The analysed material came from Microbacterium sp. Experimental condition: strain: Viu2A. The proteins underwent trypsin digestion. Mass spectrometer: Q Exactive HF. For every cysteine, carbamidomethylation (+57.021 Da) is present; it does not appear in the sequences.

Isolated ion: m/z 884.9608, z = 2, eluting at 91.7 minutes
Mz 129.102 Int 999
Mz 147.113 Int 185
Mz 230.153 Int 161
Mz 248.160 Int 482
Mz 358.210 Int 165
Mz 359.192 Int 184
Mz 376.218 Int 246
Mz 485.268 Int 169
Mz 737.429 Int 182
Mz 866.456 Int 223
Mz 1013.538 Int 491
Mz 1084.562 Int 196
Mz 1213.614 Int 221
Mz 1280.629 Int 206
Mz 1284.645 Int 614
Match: KLNEAEAFETFLQTK
Confidence: secure, 99%
Also possible: none found
Elemental formula: C80H125N19O26
Theoretical neutral mass: 1767.9043 Da
Explained intensity: 100%
Bond coverage: 10 of 14
Observed mass: 1767.907 Da
Peak identities:
Mz 129.102 Int 999 y1-H2O
Mz 147.113 Int 185 y1
Mz 230.153 Int 161 y2-H2O
Mz 248.160 Int 482 y2
Mz 358.210 Int 165 y3-H2O
Mz 359.192 Int 184 y3-NH3
Mz 376.218 Int 246 y3
Mz 485.268 Int 169 b4
Mz 737.429 Int 182 y6
Mz 866.456 Int 223 y7
Mz 1013.538 Int 491 y8
Mz 1084.562 Int 196 y9
Mz 1213.614 Int 221 y10
Mz 1280.629 Int 206 b11
Mz 1284.645 Int 614 y11